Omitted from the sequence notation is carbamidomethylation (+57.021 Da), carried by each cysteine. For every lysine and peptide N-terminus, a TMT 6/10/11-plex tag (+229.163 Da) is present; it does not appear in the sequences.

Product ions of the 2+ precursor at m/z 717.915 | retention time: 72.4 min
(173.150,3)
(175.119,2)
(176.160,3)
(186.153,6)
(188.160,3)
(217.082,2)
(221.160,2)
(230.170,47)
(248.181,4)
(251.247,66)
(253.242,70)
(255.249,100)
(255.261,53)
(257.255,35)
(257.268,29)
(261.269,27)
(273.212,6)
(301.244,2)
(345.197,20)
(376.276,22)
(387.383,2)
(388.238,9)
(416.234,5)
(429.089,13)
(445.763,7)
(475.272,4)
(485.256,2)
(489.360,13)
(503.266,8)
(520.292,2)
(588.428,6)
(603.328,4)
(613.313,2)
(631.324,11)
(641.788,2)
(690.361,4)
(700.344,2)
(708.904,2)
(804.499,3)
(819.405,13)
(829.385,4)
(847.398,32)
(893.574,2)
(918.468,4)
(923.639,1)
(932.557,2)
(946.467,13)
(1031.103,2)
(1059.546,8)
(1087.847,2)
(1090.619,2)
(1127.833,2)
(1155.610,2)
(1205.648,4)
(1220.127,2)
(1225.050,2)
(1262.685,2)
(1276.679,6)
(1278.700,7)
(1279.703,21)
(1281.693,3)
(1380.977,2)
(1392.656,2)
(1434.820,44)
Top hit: DASQSEVIK [0.99]
Molecular formula: C56[13C]8H109N13[15N]2O21
Cleavages seen: 7 of 8
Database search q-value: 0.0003
Protein match: Myotrophin (A0A3Q2C6S6)
Residues: 109-117
Measured neutral mass: 1433.815 Da
Order not shown by the fragments: S5-E6
Assigned peaks:
  376.28 y1 +K
  489.36 y2 +I
  588.43 y3 +V
  804.50 y5 +SE
  932.56 y6 +Q
  345.20 b1 +D
  416.23 b2 +A
  503.27 b3 +S
  631.32 b4 +Q
  847.40 b6 +SE
  946.47 b7 +V
  1059.55 b8 +I
  485.26 b3-H2O
  613.31 b4-H2O
  700.34 b5-H2O
  829.39 b6-H2O
  388.24 a2
  475.27 a3
  603.33 a4
  819.41 a6
  918.47 a7
  708.90 precursor-H2O^2+
  1434.82 precursor
  230.17 whole tag

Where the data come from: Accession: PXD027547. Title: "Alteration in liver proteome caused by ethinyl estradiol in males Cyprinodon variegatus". The analysed material came from Cyprinodon variegatus. Recorded for this sample: run type: fraction series; material: liver; sex: male; TMT mix: 5 ethinyl estradiol 100 ng/L pools and 5 solvent control (DMSO) pools; time: 7 days exposure. Enzyme: trypsin. Source instrument: LTQ Orbitrap Elite.